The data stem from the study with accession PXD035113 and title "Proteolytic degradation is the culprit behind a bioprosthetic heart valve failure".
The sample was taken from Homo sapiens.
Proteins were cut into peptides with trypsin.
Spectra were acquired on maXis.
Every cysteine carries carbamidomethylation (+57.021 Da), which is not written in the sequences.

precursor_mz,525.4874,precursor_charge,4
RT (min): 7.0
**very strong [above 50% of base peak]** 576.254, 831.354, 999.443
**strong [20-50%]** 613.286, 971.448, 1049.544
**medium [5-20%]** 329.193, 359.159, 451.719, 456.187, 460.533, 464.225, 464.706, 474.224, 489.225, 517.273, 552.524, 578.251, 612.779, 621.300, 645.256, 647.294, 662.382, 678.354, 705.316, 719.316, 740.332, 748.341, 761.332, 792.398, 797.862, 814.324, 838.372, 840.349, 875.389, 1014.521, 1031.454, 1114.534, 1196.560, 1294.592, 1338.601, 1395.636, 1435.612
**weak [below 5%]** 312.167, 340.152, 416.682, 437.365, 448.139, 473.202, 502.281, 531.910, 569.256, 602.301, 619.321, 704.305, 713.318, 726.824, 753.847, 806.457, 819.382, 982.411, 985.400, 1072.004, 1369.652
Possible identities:
  RRECDNPAPQNGGASCPGR - 99%
PTMs: only the fixed ones; Elemental formula: C80H131N33O30S2; Calculated monoisotopic mass: 2097.9181 Da; Precursor error: +1.1 ppm; Intensity explained: 59%; Cleavages seen: 10 of 18; Stretches of unproven order: R1-D5, P9-Q10, P17-R19
Peak labels: 312.167 (y3-NH3); 329.193 (y3); 359.159 (b5++); 464.706 (b7++); 489.225 (y4); 576.254 (y5); 612.779 (b10++); 613.286 (b10++ isotope); 647.294 (y6); 726.824 (b13++); 740.332 (y15-H2O++); 761.332 (y8); 814.324 (b6-NH3); 831.354 (b6); 875.389 (y9); 971.448 (a8); 982.411 (b8-NH3); 999.443 (b8); 1338.601 (b11); 1435.612 (b13-NH3)